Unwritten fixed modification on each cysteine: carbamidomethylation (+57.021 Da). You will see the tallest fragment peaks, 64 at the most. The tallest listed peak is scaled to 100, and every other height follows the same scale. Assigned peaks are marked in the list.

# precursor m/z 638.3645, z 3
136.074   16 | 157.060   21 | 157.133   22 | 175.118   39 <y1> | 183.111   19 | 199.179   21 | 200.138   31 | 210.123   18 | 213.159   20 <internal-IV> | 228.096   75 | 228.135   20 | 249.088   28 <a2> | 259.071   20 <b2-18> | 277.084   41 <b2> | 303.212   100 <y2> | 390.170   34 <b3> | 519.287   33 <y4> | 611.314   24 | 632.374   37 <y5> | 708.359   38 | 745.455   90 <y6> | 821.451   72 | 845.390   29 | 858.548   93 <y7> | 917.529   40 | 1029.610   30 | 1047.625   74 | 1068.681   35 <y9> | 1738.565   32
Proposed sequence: M[Oxidation]EIVLENPLILITDKR
Match confidence: 99%
Modifications: oxidation on M1
Chemical formula: C85H149N21O26S
Theoretical neutral mass: 1912.0703 Da
Mass error: +0.7 ppm
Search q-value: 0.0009

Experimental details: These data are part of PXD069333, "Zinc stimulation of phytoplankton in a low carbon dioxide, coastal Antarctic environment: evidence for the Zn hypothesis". The sample: organism: marine phytoplankton community (marine metagenome); material: seawater particulate biomass on GFF filter; setting: coastal Antarctic surface ocean, shipboard incubation; treatment: iron + zinc. The proteins underwent trypsin digestion. Acquisition instrument: Orbitrap Fusion.